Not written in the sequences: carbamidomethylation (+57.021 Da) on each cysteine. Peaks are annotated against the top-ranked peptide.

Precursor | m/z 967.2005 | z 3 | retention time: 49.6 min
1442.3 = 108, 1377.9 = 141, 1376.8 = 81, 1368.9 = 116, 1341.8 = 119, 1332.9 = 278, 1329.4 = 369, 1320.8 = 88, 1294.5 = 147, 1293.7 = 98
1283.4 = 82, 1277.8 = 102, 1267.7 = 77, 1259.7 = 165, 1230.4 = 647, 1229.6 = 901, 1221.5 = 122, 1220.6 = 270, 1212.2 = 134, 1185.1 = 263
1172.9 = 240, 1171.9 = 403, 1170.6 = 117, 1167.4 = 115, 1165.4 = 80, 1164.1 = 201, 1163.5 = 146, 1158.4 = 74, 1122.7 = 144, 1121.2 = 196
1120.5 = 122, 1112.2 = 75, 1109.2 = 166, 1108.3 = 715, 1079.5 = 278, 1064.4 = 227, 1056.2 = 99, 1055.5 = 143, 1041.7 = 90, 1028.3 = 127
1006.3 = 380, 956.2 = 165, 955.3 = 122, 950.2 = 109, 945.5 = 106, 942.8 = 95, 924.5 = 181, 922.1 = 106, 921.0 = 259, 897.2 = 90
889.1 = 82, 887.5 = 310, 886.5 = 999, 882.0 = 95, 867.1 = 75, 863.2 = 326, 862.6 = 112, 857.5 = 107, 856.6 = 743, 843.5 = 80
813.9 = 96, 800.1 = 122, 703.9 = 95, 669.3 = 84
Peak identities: {"y15²⁺": 800.1, "y8": 843.5, "y16²⁺": 856.6, "b16²⁺": 863.2, "y25³⁺": 886.5, "y17²⁺": 921.0, "y26³⁺": 924.5, "y19²⁺": 1006.3, "y20²⁺": 1079.5, "y21²⁺": 1108.3, "b21-H2O²⁺": 1112.2, "b21²⁺": 1121.2, "y11-NH3": 1158.4, "b11-H2O": 1170.6, "y22²⁺": 1171.9, "b22²⁺": 1185.1, "b23²⁺ or y23-H2O²⁺": 1220.6, "y23²⁺": 1229.6, "y24²⁺": 1293.7, "y25²⁺": 1329.4, "b25²⁺": 1341.8}
Potential peptides:
#1 EIAKDQGFGIEIRPLGFNAALQALEAK (99%)
Formula: C131H211N35O39 | Mass error: +6.7 ppm | Explained intensity: 54% | Protein match: Amino acid ABC transporter substrate-binding protein (PAAT family) /amino acid ABC transporter membrane protein (PAAT family) (C8U37_12315, A0A2T5IBW2) | Position in protein: 304-330 | Taxon: Trichococcus patagoniensis | Measured neutral mass: 2898.580 Da | Residues the ladder does not order: G9-I10, R13-G16, F17-A19, A20-L21, A23-E25, A26-K27

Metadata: The sample under study is from Trichococcus patagoniensis. Sample details: strain: DSM 18806T; material: cells; treatment: growth at 30 °C; extract: French press lysate, in-gel tryptic digest; fraction: gel slice a. Proteolytic enzyme: trypsin. Recorded with CID fragmentation (instrument: LTQ Orbitrap). MS2 resolution: low (0.5 m/z tolerance).